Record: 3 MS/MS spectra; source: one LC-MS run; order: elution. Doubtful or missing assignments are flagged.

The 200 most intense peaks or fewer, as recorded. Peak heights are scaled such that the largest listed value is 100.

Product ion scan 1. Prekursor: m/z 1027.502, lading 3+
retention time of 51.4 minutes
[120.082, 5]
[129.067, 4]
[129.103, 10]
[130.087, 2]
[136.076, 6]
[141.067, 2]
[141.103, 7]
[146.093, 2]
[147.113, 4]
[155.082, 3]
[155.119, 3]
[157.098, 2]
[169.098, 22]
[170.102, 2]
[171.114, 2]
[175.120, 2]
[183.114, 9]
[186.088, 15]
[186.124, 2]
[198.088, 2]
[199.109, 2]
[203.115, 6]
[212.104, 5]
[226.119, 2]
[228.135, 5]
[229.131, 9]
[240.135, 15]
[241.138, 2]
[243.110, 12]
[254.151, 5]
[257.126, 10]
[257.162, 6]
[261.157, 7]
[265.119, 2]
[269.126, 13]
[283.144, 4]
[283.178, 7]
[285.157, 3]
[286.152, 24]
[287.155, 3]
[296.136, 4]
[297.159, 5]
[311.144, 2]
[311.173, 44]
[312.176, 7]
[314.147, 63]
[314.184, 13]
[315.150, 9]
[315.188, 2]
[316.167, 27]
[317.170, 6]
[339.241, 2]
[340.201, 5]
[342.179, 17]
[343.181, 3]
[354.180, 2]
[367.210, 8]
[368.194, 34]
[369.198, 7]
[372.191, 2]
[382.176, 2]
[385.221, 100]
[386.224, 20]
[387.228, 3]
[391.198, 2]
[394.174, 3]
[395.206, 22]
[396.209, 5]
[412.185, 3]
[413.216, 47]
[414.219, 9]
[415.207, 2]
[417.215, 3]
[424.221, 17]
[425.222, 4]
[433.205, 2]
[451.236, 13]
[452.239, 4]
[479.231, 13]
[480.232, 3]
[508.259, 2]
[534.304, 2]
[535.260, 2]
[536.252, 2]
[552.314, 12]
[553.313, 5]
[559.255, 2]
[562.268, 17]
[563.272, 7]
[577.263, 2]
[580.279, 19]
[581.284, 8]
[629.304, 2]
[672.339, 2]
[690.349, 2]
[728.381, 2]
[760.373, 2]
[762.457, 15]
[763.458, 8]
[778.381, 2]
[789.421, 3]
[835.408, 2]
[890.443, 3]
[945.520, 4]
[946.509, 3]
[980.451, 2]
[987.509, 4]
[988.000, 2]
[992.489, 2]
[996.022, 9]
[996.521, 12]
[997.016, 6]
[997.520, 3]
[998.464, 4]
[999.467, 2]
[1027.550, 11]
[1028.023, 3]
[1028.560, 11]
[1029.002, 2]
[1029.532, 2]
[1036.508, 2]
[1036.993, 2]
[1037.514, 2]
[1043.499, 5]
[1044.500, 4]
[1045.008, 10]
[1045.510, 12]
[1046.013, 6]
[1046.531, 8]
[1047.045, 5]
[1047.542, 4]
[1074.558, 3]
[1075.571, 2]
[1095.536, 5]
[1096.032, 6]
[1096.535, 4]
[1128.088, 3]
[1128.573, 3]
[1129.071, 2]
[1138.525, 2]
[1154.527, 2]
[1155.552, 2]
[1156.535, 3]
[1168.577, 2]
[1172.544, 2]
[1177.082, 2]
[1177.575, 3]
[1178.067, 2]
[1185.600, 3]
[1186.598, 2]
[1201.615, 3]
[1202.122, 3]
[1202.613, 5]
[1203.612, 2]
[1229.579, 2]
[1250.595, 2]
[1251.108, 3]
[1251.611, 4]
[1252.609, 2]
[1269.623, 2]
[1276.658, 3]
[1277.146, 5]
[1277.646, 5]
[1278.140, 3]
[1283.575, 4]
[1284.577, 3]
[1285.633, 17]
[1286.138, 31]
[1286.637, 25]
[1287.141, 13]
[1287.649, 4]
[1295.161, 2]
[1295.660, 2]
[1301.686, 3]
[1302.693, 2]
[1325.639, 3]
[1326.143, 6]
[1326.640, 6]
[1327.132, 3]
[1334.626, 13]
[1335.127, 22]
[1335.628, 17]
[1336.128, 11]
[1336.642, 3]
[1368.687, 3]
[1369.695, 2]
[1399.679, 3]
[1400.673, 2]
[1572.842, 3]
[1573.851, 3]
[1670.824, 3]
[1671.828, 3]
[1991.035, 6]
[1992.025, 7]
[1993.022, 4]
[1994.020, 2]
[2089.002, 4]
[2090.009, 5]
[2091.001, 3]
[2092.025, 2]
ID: AGGAGVPAFYTPTGYGTLVQEGGS[Phospho]PIKYNK
Certainty: 0.95
PTMs: phosphorylation on S24
Measured neutral mass: 3079.484 Da
Peak labels: y1 +K 147.113 | y2 +N 261.157 | y3 +Y 424.221 | y4 +K 552.314 | y6 +PI 762.457 | y9 +GGS[Phospho] 1043.499 | y10 +E 1172.544 | y12 +VQ 1399.679 | y15 +GTL 1670.824 | y19 2089.002 | y19^2+ 1045.008 | y20^2+ +T 1095.536 | y22^2+ +FY 1250.595 | b2 +AG 129.067 | b3 +G 186.088 | b4 +A 257.126 | b5 +G 314.147 | b6 +V 413.216 | b9 +PAF 728.381 | b11 +YT 992.489 | y1-H2O 129.103 | y1-NH3 130.087 | y4-H2O 534.304 | y9-H3PO4 945.520 | y10-H3PO4 1074.558 | y10-H2O 1154.527 | y11-H3PO4 1202.613 | y11-NH3 1283.575 | y12-H3PO4 1301.686 | y15-H3PO4 1572.842 | y19-H3PO4 1991.035 | y19-H3PO4^2+ 996.022 | y21-H3PO4^2+ 1128.088 | y22-H3PO4^2+ 1201.615 | y24-H2O^2+ 1325.639 | y24-NH3^2+ 1326.143 | b5-H2O 296.136 | b6-H2O 395.206 | a4 229.131 | a5 286.152 | a6 385.221 | int(AGV) 228.135 | int(GGAG) 243.110 | int(GVP) 254.151 | int(GAGV) 285.157 | int(PAF) 316.167 | int(PIK) 339.241 | int(AFY) 382.176 | int(FYT) 412.185 | int(PAFY) 479.231 | int(PTGYGT) 577.263 | int(PAFYT) 580.279 | imm(F) 120.082 | imm(Y) 136.076 | a5 isotope 287.155 | b5 isotope 315.150 | int(PAF) isotope 317.170 | a6 isotope 386.224 | a6 2nd isotope 387.228 | b6-H2O isotope 396.209 | b6 isotope 414.219 | y3 isotope 425.222 | int(PAFY) isotope 480.232 | y4 isotope 553.313 | int(PAFYT) isotope 581.284 | y6 isotope 763.458 | y19-H3PO4^2+ isotope 996.521 | y19-H3PO4^2+ 2nd isotope 997.016 | y19-H3PO4^2+ 3rd isotope 997.520 | y9 isotope 1044.500 | y19^2+ isotope 1045.510 | y19^2+ 2nd isotope 1046.013 | y10-H3PO4 isotope 1075.571 | y20^2+ isotope 1096.032 | y20^2+ 2nd isotope 1096.535 | y22-H3PO4^2+ isotope 1202.122 | y11-H3PO4 isotope 1203.612 | y11-NH3 isotope 1284.577 | y12-H3PO4 isotope 1302.693 | y24-NH3^2+ isotope 1326.640 | y24-NH3^2+ 2nd isotope 1327.132 | y12 isotope 1400.673 | y15-H3PO4 isotope 1573.851 | y15 isotope 1671.828 | y19-H3PO4 isotope 1992.025 | y19-H3PO4 2nd isotope 1993.022 | y19-H3PO4 3rd isotope 1994.020 | y19 isotope 2090.009 | y19 2nd isotope 2091.001

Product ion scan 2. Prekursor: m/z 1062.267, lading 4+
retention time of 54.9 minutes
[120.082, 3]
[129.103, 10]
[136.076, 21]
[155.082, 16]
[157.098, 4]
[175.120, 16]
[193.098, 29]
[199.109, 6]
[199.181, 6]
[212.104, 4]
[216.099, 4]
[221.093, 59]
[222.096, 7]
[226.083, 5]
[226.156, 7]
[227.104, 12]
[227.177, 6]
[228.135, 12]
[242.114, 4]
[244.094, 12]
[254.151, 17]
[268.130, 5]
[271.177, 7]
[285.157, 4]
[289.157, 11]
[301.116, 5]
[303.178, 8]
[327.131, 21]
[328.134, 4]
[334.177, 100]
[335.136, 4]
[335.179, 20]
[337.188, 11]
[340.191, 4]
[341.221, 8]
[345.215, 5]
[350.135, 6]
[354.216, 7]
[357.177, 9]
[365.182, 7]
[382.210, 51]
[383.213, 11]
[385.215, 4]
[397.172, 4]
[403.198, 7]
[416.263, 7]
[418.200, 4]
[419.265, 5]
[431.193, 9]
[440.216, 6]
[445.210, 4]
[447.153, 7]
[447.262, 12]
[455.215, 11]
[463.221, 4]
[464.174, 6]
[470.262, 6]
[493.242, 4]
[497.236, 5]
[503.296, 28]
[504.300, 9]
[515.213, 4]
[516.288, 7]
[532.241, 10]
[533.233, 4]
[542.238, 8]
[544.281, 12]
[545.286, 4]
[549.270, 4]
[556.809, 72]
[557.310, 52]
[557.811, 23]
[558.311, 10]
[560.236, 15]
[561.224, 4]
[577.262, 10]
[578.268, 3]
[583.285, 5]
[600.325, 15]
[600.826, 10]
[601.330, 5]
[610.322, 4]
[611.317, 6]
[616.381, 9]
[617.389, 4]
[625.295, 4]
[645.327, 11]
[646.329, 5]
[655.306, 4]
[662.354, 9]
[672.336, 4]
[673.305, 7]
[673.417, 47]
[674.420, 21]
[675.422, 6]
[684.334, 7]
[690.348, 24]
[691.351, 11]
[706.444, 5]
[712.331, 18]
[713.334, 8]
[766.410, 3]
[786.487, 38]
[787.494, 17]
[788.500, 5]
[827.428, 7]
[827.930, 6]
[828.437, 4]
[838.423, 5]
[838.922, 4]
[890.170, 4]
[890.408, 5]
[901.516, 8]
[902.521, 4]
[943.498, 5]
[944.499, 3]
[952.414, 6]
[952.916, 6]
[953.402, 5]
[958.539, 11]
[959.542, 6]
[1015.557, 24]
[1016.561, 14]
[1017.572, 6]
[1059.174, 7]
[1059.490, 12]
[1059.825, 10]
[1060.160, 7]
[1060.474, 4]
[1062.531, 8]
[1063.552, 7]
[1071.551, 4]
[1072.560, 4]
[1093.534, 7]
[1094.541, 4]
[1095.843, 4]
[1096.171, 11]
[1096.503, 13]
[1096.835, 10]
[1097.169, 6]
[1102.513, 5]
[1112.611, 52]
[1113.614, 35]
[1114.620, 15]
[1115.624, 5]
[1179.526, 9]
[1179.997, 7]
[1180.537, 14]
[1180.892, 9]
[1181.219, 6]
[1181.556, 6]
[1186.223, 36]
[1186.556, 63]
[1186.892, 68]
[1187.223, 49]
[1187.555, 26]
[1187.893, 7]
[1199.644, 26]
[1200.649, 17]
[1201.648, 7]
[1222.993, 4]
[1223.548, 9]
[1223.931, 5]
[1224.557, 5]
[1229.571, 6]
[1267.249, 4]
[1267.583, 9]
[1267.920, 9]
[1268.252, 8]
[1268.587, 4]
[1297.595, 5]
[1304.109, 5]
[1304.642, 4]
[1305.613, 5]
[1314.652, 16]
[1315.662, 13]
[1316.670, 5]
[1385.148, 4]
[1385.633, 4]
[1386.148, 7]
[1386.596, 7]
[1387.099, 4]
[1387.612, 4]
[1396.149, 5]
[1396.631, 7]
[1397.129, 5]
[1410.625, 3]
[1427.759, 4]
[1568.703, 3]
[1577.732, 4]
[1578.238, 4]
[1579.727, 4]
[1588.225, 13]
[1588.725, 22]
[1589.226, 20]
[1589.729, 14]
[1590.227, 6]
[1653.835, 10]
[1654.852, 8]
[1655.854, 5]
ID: GYLLNEPGVQPTSVYGDFSC[Carbamidomethyl]KEEPEIDSPGGDIGLSLQR plus a sodium ion in place of a proton (+21.982 Da), site not determined
Certainty: 0.90
Measured neutral mass: 4245.039 Da
Peak labels: y1 +R 175.120 | y2 +Q 303.178 | y3 +L 416.263 | y4 +S 503.296 | y5 +L 616.381 | y7 +IG 786.487 | y8 +D 901.516 | y9 +G 958.539 | y10 +G 1015.557 | y11 +P 1112.611 | y11^2+ 556.809 | y12 +S 1199.644 | y12^2+ 600.325 | y14 +ID 1427.759 | y16 +PE 1653.835 | y16^2+ 827.428 | y29^2+ 1588.225 | y33^3+ 1186.223 | y35^3+ +NE 1267.249 | b2 +GY 221.093 | b3 +L 334.177 | b4 +L 447.262 | b6 +NE 690.348 | b9 +PGV 943.498 | b10 +Q 1071.551 | y29-NH3^2+ 1579.727 | b5-NH3 544.281 | b6-H2O 672.336 | b22-H2O^2+ 1223.548 | a2 193.098 | a4 419.265 | a6 662.354 | int(GV-CO) 129.103 | int(PG) 155.082 | int(GV) 157.098 | int(PT) 199.109 | int(LL-CO) 199.181 | int(PGG) 212.104 | int(NE-CO) 216.099 | int(NE-H2O) 226.083 | int(EP) 227.104 | int(LL) 227.177 | int(LN) 228.135 | int(SPG) 242.114 | int(NE) 244.094 | int(PGV) 254.151 | int(GVQ) 285.157 | int(PGGD) 327.131 | int(PEI) 340.191 | int(LLN) 341.221 | int(LNE) 357.177 | int(PGVQ) 382.210 | int(PGGDI) 440.216 | int(PEID) 455.215 | int(LLNE) 470.262 | int(PGGDIG) 497.236 | imm(F) 120.082 | imm(Y) 136.076 | b2 isotope 222.096 | int(PGGD) isotope 328.134 | b3 isotope 335.179 | int(PGVQ) isotope 383.213 | y4 isotope 504.300 | b5-NH3 isotope 545.286 | y11^2+ isotope 557.310 | y11^2+ 2nd isotope 557.811 | y11^2+ 3rd isotope 558.311 | y12^2+ isotope 600.826 | y12^2+ 2nd isotope 601.330 | y5 isotope 617.389 | b6 isotope 691.351 | y7 isotope 787.494 | y7 2nd isotope 788.500 | y16^2+ isotope 827.930 | y16^2+ 2nd isotope 828.437 | y8 isotope 902.521 | b9 isotope 944.499 | y9 isotope 959.542 | y10 isotope 1016.561 | y10 2nd isotope 1017.572 | b10 isotope 1072.560 | y11 isotope 1113.614 | y11 2nd isotope 1114.620 | y11 3rd isotope 1115.624 | y33^3+ isotope 1186.556 | y33^3+ 2nd isotope 1186.892 | y33^3+ 3rd isotope 1187.223 | y12 isotope 1200.649 | y12 2nd isotope 1201.648 | y35^3+ isotope 1267.583 | y35^3+ 2nd isotope 1267.920 | y35^3+ 3rd isotope 1268.252 | y29^2+ isotope 1588.725 | y29^2+ 2nd isotope 1589.226 | y29^2+ 3rd isotope 1589.729 | y16 isotope 1654.852 | y16 2nd isotope 1655.854

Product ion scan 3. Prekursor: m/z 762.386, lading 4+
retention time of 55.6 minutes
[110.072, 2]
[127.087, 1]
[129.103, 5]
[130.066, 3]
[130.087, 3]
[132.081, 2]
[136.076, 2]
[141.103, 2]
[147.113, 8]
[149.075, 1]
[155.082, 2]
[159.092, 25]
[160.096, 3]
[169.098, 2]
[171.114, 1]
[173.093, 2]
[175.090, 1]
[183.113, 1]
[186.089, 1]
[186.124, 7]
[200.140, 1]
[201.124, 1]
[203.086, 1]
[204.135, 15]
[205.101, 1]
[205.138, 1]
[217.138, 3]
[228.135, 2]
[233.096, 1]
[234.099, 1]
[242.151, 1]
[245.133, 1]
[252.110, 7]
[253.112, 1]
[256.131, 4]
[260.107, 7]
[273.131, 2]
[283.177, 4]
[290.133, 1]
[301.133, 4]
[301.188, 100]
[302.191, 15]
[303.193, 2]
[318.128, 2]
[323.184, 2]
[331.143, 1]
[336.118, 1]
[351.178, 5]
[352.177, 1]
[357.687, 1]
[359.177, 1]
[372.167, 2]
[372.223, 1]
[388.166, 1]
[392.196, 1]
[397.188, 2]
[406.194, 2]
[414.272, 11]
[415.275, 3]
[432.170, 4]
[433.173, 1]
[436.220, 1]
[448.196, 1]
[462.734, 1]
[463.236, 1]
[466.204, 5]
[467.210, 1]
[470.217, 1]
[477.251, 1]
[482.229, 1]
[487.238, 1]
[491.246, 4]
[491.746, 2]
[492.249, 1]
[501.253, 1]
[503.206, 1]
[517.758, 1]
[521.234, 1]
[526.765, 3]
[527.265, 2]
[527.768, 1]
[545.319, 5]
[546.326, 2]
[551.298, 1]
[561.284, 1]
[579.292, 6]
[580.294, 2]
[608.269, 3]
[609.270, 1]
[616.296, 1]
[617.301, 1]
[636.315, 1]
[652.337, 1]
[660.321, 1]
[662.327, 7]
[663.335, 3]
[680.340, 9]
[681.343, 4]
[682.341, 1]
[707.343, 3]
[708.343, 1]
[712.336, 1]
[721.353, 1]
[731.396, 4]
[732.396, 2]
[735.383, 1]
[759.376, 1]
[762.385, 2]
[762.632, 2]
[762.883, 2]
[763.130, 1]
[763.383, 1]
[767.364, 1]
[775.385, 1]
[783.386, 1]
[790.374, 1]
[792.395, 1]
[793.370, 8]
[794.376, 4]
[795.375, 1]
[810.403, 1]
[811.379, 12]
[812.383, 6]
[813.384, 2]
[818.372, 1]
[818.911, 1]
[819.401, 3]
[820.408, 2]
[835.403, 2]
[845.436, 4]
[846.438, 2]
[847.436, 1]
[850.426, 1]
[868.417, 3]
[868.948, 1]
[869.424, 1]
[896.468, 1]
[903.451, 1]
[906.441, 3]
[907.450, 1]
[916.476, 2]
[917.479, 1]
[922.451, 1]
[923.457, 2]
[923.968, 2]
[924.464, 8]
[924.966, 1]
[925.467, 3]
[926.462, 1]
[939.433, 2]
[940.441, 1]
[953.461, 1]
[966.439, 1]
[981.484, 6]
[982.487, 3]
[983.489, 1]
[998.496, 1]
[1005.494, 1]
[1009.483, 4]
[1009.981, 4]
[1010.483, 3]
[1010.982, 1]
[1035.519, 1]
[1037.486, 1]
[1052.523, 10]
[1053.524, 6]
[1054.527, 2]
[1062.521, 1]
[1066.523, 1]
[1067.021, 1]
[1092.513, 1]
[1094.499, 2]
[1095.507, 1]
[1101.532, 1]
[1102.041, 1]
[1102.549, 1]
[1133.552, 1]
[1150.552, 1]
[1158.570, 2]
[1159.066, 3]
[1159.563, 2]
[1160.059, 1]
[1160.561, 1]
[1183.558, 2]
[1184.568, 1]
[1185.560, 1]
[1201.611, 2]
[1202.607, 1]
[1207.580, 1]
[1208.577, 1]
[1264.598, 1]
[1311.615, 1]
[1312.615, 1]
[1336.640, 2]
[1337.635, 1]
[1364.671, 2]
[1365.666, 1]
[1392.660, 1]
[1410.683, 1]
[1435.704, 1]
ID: GGHVDLTMLGAMQVSK[Carbamidomethyl]YGDLANWMIPGK
Certainty: 0.70
Measured neutral mass: 3045.515 Da
Peak labels: y1 +K 147.113 | y2 +G 204.135 | y3 +P 301.188 | y4 +I 414.272 | y5 +M 545.319 | y6 +W 731.396 | y7 +N 845.436 | y8 +A 916.476 | y11 +GDL 1201.611 | y12 +Y 1364.671 | y14^2+ +SK[Carbamidomethyl] 818.911 | b3 +GGH 252.110 | b4 +V 351.178 | b5 +D 466.204 | b6 +L 579.292 | b7 +T 680.340 | b8 +M 811.379 | b8^2+ 406.194 | b9 +L 924.464 | b9^2+ 462.734 | b10 +G 981.484 | b10^2+ 491.246 | b11 +A 1052.523 | b11^2+ 526.765 | b12 +M 1183.558 | b13 +Q 1311.615 | b14 +V 1410.683 | b17^2+ +SK[Carbamidomethyl]Y 923.457 | b19^2+ +GD 1009.483 | b21^2+ +LA 1101.532 | b22^2+ +N 1158.570 | y1-H2O 129.103 | y1-NH3 130.087 | y2-H2O 186.124 | y3-H2O 283.177 | y6-NH3^2+ 357.687 | y14-NH3^2+ 810.403 | b3-H2O 234.099 | b5-H2O 448.196 | b6-H2O 561.284 | b7-H2O 662.327 | b8-H2O 793.370 | b8-H2O^2+ 397.188 | b11-H2O^2+ 517.758 | a4 323.184 | a6 551.298 | a8 783.386 | a9 896.468 | prec^4+ 762.385 | int(PG-CO) 127.087 | int(PG) 155.082 | int(LG) 171.114 | int(AM-CO) 175.090 | int(AN) 186.089 | int(QV-CO) 200.140 | int(AM) 203.086 | int(TM-CO) 205.101 | int(ML-CO) 217.138 | int(QV) 228.135 | int(TM) 233.096 | int(LGA) 242.151 | int(ML) 245.133 | int(MQ) 260.107 | int(WM-CO) 290.133 | int(WM) 318.128 | int(AMQ) 331.143 | int(YGD) 336.118 | int(MQV) 359.177 | int(ANW) 372.167 | int(VSK[Carbamidomethyl]) 372.223 | int(GAMQ) 388.166 | int(NWM) 432.170 | int(SK[Carbamidomethyl]Y) 436.220 | int(ANWM) 503.206 | int(K[Carbamidomethyl]YGD) 521.234 | imm(H) 110.072 | imm(Y) 136.076 | imm(W) 159.092 | imm(W) isotope 160.096 | y2 isotope 205.138 | b3 isotope 253.112 | y3 isotope 302.191 | y3 2nd isotope 303.193 | y4 isotope 415.275 | int(NWM) isotope 433.173 | b9^2+ isotope 463.236 | b5 isotope 467.210 | b10^2+ isotope 491.746 | b10^2+ 2nd isotope 492.249 | b11^2+ isotope 527.265 | b11^2+ 2nd isotope 527.768 | y5 isotope 546.326 | b6 isotope 580.294 | b7-H2O isotope 663.335 | b7 isotope 681.343 | b7 2nd isotope 682.341 | y6 isotope 732.396 | prec^4+ isotope 762.632 | prec^4+ 2nd isotope 762.883 | prec^4+ 3rd isotope 763.130 | b8-H2O isotope 794.376 | b8-H2O 2nd isotope 795.375 | b8 isotope 812.383 | b8 2nd isotope 813.384 | y7 isotope 846.438 | y7 2nd isotope 847.436 | y8 isotope 917.479 | b9 isotope 925.467 | b9 2nd isotope 926.462 | b10 isotope 982.487 | b10 2nd isotope 983.489 | b19^2+ isotope 1009.981 | b19^2+ 2nd isotope 1010.483 | b19^2+ 3rd isotope 1010.982 | b11 isotope 1053.524 | b11 2nd isotope 1054.527 | b21^2+ isotope 1102.041 | b21^2+ 2nd isotope 1102.549 | b22^2+ isotope 1159.066 | b22^2+ 2nd isotope 1159.563 | b22^2+ 3rd isotope 1160.059 | b12 isotope 1184.568 | y11 isotope 1202.607 | b13 isotope 1312.615 | y12 isotope 1365.666

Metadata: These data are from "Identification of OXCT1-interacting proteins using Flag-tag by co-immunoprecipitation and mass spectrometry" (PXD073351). Species of origin: Homo sapiens. Experimental condition: strain: Huh7; material: cells; extract: Flag immunoprecipitate, in-gel trypsin digest. Digestion protease: trypsin. Fragmentation was carried out by HCD, with Q Exactive HF-X as the instrument.